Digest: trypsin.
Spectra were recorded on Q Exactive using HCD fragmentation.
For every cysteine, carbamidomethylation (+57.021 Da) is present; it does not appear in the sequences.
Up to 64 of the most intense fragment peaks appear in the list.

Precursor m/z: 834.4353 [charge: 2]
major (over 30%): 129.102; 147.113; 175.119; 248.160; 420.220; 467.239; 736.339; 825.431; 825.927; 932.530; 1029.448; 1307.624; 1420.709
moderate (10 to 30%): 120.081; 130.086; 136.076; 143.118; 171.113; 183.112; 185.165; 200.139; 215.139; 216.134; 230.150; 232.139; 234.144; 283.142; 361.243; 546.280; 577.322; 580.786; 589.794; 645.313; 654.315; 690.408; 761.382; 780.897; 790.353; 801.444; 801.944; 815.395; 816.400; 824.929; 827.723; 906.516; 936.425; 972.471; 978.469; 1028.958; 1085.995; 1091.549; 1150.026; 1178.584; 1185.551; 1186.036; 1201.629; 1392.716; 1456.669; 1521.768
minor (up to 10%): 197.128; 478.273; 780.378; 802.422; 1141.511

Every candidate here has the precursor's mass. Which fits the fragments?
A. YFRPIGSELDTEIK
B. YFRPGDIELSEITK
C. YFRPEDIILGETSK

(B)
The counts of b and y ions that match are 7 for A, 19 for B and 6 for C.

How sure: 0.99
Matched peaks:
| m/z | ion |
|---|---|
| 120.081 | immonium F |
| 129.102 | y1-H2O |
| 130.086 | y1-NH3 |
| 136.076 | immonium Y |
| 147.113 | y1 |
| 197.128 | internal IT-H2O |
| 215.139 | internal IT |
| 230.150 | y2-H2O |
| 248.160 | y2 |
| 283.142 | a2 |
| 361.243 | y3 |
| 467.239 | b3 |
| 546.280 | b9++ |
| 577.322 | y5 |
| 580.786 | b10-H2O++ |
| 589.794 | b10++ |
| 645.313 | b11-H2O++ |
| 654.315 | b11++ |
| 690.408 | y6 |
| 736.339 | b6 |
| 761.382 | b13++ |
| 801.444 | y7-H2O |
| 802.422 | y7-NH3 |
| 825.431 | parent-H2O++ |
| 825.927 | parent-NH3++ |
| 932.530 | y8 |
| 978.469 | b8 |
| 1091.549 | b9 |
| 1178.584 | b10 |
| 1201.629 | y11 |
| 1307.624 | b11 |
| 1392.716 | a12 |
| 1420.709 | b12 |
| 1521.768 | b13 |